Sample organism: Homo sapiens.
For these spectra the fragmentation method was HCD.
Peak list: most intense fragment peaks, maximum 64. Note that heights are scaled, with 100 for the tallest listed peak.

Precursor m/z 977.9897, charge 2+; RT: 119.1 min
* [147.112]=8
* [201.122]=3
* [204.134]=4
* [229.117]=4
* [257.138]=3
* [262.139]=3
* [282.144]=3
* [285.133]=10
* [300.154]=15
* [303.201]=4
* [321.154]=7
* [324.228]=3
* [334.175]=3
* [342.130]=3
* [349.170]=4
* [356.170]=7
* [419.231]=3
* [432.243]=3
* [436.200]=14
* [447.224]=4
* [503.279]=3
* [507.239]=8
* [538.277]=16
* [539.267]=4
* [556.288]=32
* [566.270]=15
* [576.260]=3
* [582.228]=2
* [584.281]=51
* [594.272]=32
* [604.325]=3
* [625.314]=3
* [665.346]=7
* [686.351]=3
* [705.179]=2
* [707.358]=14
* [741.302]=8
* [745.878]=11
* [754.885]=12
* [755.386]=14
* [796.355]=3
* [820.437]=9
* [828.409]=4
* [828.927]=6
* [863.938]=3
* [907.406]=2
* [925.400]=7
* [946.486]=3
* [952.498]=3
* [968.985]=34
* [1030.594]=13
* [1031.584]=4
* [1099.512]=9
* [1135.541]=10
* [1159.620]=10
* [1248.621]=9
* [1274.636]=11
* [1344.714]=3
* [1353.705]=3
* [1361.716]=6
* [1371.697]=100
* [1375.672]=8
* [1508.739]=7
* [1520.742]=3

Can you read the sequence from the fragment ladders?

From precursor m/z 977.9897 and charge 2+, the neutral mass comes to 1953.965 Da.

Here is the y series, read from the C-terminus and starting from water plus a proton (19.018):
y1 147.112: +128.094 = K
y2 262.139: +115.027 = D
y3 349.170: +87.031 = S
y4 436.200: +87.030 = S
y5 507.239: +71.039 = A
y6 594.272: +87.033 = S
y7 707.358: +113.086 = L/I
y8 820.437: +113.079 = L/I
y? 1159.620: +339.183 = an unresolved gap
y? 1274.636: +115.016 = D
y? 1371.697: +97.061 = P
y? 1508.739: +137.042 = H
Step from the final y ion to the whole peptide (MH+): 446.23 = an unresolved gap

From the N-terminus, the b series, with one proton (1.007) as its origin:
b2 229.117: +228.110 = perhaps D + L/I, or E + V, or M + P (order unknown)
b3 300.154: +71.037 = A
b4 447.224: +147.070 = F
b5 584.281: +137.057 = H
b7 796.355: +212.074 = perhaps D + P (order unknown)
b8 925.400: +129.045 = E
b10 1135.541: +210.141 = perhaps L/I + P (order unknown)
b11 1248.621: +113.080 = L/I
b12 1361.716: +113.095 = L/I

Combined: <228.110>AFHPDE<210.141>LLSASSDK. These steps give only the mass of each gap. Each L may be isoleucine.

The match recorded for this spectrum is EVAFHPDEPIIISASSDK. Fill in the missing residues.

Gap 228.110 -> EV (228.111)
Gap 210.141 -> PI (210.137)
Calculated mass 1953.968 Da; observed 1953.965 Da.

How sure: 99%
Interpreted peaks: 147.11 = y1, 201.12 = a2, 229.12 = b2, 257.14 = int(FH-CO), 262.14 = y2, 282.14 = b3-H2O, 285.13 = int(FH), 300.15 = b3, 324.23 = int(PII), 342.13 = int(PDE), 349.17 = y3, 356.17 = int(AFH), 436.20 = y4, 447.22 = b4, 507.24 = y5, 556.29 = a5, 566.27 = b5-H2O, 576.26 = y6-H2O, 584.28 = b5, 594.27 = y6, 665.35 = int(PDEPII), 686.35 = y13^2, 707.36 = y7, 745.88 = y14-H2O^2, 754.89 = y14^2, 755.39 = y14^2 isotope, 796.36 = b7, 820.44 = y8, 828.41 = y15^2, 863.94 = y16^2, 907.41 = b8-H2O, 925.40 = b8, 968.99 = parent-H2O^2, 1135.54 = b10, 1159.62 = y11, 1248.62 = b11, 1274.64 = y12, 1353.71 = y13-H2O, 1361.72 = b12, 1371.70 = y13, 1508.74 = y14